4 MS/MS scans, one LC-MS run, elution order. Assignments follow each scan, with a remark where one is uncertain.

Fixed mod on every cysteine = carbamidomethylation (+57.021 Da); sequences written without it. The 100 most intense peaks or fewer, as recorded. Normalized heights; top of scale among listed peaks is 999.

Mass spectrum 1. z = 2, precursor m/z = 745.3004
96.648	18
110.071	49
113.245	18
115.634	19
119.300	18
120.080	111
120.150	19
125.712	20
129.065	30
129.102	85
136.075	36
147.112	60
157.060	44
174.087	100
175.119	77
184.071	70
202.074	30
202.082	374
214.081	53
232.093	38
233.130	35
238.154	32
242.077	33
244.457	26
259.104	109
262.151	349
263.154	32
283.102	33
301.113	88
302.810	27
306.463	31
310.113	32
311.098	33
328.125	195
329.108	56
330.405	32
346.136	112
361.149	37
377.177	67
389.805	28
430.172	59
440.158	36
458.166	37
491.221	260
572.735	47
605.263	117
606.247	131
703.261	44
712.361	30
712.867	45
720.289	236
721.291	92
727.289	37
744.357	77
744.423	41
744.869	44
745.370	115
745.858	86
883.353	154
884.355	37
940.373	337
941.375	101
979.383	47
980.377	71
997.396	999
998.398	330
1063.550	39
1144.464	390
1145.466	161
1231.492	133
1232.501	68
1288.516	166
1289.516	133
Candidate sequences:
1. NSGSFGGYNN[Deamidated]NDSR	75%
2. NSGSFGGYN[Deamidated]NNDSR	25%
Localization is not certain.
Peak annotations, assuming the first:
- imm F, 120.08
- imm Y, 136.08
- a2, 174.09
- y1, 175.12
- b2-18, 184.07
- b2, 202.08
- internal SGS-18, 214.08
- internal SGS, 232.09
- b3-17, 242.08
- b3, 259.10
- y2, 262.15
- y2+i, 263.15
- b4-18, 328.13
- b4-17, 329.11
- b4, 346.14
- y3, 377.18
- y4, 491.22
- y10(2+), 572.74
- y5, 606.25
- y6-17, 703.26
- y6, 720.29
- y6+i, 721.29
- y7, 883.35
- y7+i, 884.36
- y8, 940.37
- y8+i, 941.38
- y9-18, 979.38
- y9-17, 980.38
- y9, 997.40
- y9+i, 998.40
- y10, 1144.46
- y10+i, 1145.47
- y11, 1231.49
- y11+i, 1232.50
- y12, 1288.52
- y12+i, 1289.52

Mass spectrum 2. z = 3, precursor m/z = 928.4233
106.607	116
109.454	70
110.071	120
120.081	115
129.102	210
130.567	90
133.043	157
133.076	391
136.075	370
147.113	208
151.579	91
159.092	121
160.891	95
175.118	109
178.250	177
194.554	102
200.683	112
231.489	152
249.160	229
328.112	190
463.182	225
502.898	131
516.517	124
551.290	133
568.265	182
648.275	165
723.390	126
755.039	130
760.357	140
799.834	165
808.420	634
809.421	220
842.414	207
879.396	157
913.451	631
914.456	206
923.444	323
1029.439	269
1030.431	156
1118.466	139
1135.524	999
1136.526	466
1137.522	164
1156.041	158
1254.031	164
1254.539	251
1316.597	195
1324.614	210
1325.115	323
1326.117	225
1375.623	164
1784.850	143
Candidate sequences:
1. KAVWNQDAPYSDLCPDDPYNTSVK	90%
Mods: only the fixed ones
Molecular formula: C122H179N31O42S
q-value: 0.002
Peak annotations:
- y1-18, 129.10
- imm C(cam), 133.04
- imm Y, 136.08
- y1, 147.11
- imm W, 159.09
- internal PDD, 328.11
- internal PYSD, 463.18
- y10(2+), 568.27
- y11(2+), 648.28
- y7, 808.42
- y7+i, 809.42
- b7, 842.41
- b8, 913.45
- b8+i, 914.46
- y8, 923.44
- y10, 1135.52
- y10+i, 1136.53
- y10+2i, 1137.52
- b12, 1375.62

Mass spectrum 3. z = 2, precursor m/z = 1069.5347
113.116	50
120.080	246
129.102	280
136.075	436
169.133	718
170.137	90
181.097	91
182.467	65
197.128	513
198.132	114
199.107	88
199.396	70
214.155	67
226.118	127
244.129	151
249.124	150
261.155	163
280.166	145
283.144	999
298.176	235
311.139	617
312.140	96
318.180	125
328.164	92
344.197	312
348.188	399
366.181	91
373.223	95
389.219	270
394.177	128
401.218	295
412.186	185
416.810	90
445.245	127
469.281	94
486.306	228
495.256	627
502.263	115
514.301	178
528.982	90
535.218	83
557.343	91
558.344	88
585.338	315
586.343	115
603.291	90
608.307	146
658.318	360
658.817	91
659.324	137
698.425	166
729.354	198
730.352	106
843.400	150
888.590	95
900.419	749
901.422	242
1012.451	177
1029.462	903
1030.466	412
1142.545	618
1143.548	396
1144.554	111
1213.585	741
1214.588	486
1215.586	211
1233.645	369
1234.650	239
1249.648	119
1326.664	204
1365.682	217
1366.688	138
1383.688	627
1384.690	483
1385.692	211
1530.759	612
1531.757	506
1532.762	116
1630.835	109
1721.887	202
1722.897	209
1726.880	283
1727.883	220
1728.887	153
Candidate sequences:
1. YFTPVFGLAIEGNAYFSNK	99%
Mods: none
Molecular formula: C103H144N22O28
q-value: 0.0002
Peak annotations:
- imm F, 120.08
- y1-18, 129.10
- imm Y, 136.08
- internal PV-28, 169.13
- internal PV-28+i, 170.14
- internal TP-18, 181.10
- internal PV, 197.13
- internal PV+i, 198.13
- internal TP, 199.11
- y2-17, 244.13
- internal FT, 249.12
- y2, 261.16
- internal TPV-18, 280.17
- a2, 283.14
- internal TPV, 298.18
- b2, 311.14
- b2+i, 312.14
- internal FGL, 318.18
- internal PVF, 344.20
- y3, 348.19
- internal FGLA, 389.22
- b3-18, 394.18
- internal PVFG, 401.22
- b3, 412.19
- internal FTPV, 445.25
- y4, 495.26
- internal PVFGL, 514.30
- internal PVFGLA, 585.34
- internal PVFGLA+i, 586.34
- b5, 608.31
- y5, 658.32
- y5+i, 659.32
- y6, 729.35
- y6+i, 730.35
- y7, 843.40
- y8, 900.42
- y8+i, 901.42
- y9, 1029.46
- y9+i, 1030.47
- y10, 1142.55
- y10+i, 1143.55
- y10+2i, 1144.55
- y11, 1213.59
- y11+i, 1214.59
- y11+2i, 1215.59
- y12, 1326.66
- y13-18, 1365.68
- y13-18+i, 1366.69
- y13, 1383.69
- y13+i, 1384.69
- y13+2i, 1385.69
- y14, 1530.76
- y14+i, 1531.76
- y14+2i, 1532.76
- y16, 1726.88
- y16+i, 1727.88
- y16+2i, 1728.89

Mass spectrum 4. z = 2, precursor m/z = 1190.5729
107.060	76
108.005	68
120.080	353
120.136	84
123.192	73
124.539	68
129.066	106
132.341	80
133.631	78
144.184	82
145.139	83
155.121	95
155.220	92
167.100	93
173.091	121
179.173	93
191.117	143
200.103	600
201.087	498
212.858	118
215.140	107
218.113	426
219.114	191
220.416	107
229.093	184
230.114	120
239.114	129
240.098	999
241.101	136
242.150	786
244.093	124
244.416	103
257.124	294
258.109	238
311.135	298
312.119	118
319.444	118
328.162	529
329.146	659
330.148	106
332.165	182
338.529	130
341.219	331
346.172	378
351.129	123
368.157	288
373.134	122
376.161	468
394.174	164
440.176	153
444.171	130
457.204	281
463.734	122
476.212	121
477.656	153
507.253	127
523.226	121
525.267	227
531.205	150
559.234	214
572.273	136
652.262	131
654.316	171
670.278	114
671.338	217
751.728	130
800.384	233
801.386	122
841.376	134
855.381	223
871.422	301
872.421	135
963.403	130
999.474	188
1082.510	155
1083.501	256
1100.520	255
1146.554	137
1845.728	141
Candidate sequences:
1. LQVSNEEAQTLVNNFFAEQQA	90%
Mods: none
Molecular formula: C103H158N28O37
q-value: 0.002
Peak annotations:
- imm F, 120.08
- y2-18, 200.10
- y2-17, 201.09
- y2, 218.11
- b2, 242.15
- y3-18, 328.16
- y3-17, 329.15
- y3-17+i, 330.15
- b3, 341.22
- y3, 346.17
- internal NEE, 373.13
- internal NNF, 376.16
- internal NEEA, 444.17
- y4-18, 457.20
- internal FAEQ, 476.21
- b5-17, 525.27
- b6-17, 654.32
- b6, 671.34
- b7, 800.38
- b7+i, 801.39
- b8, 871.42
- b8+i, 872.42
- b9, 999.47
- b10-18, 1082.51
- b10-17, 1083.50
- b10, 1100.52

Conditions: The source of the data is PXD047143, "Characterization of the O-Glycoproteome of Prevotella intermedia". Sampled organism(s): Prevotella intermedia ATCC 25611 = DSM 20706. Digestion of the proteins employed trypsin. Spectra were acquired on Orbitrap Fusion Lumos.